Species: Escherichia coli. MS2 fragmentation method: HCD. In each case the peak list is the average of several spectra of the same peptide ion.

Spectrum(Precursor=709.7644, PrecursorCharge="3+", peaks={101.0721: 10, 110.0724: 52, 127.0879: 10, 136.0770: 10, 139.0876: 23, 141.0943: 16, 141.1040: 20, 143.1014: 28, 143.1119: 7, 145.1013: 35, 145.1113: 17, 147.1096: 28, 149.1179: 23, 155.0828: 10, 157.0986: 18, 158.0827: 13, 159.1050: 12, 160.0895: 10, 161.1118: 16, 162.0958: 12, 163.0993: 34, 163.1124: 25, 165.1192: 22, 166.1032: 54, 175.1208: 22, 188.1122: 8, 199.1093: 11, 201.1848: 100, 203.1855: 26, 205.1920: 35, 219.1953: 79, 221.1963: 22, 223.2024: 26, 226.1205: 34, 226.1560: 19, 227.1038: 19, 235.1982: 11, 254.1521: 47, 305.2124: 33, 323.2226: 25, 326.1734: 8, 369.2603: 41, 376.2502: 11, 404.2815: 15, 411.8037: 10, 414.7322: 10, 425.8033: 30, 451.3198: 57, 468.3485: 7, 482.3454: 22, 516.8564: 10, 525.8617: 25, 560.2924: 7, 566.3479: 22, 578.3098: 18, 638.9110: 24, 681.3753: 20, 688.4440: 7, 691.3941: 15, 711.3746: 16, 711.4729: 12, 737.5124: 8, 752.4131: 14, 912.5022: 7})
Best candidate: [iTRAQ8plex]-K[iTRAQ8plex]LLSPEVAN[Deamidated]DK[iTRAQ8plex]
Reliability: 0.99
Intensity explained: 22% | Bonds covered: 9 of 10 | Protein match: Spermidine/putrescine-binding periplasmic protein (potD, P0AFK9) | Residues: 302-312 | Organism: Escherichia coli
Annotation: cleaved tag 305.2124, PEV internal 326.1734, b1^2 369.2603, b2^2 425.8033, y1 451.3198, b3^2 482.3454, b4-H2O^2 516.8564, b4^2 525.8617, y2 566.3479, b6^2 638.9110, y3 681.3753, b7^2 688.4440, b1 737.5124, y4 752.4131